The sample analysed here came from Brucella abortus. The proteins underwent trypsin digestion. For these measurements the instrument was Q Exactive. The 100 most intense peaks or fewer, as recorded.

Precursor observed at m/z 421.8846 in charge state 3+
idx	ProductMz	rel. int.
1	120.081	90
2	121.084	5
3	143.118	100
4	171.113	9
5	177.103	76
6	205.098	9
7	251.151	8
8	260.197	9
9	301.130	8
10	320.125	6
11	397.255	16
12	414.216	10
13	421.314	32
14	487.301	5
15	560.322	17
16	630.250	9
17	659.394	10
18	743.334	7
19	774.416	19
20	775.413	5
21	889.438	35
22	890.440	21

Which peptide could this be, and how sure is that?
GLGFDDVYHLK
Assignment confidence: very high, 99%
Next best: none

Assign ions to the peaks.
120.081 -> imm. F, 121.084 -> imm. F isotope, 143.118 -> a2, 171.113 -> b2, 177.103 -> internal GF-CO, 205.098 -> internal GF, 251.151 -> internal HL, 260.197 -> y2, 301.130 -> internal YH, 320.125 -> internal GFD, 397.255 -> y3, 414.216 -> internal YHL, 560.322 -> y4, 659.394 -> y5, 774.416 -> y6, 775.413 -> y6 isotope, 889.438 -> y7, 890.440 -> y7 isotope

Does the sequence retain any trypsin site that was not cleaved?
Zero.

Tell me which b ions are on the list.
b2.

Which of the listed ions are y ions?
y2, y3, y4, y5, y6 and y7.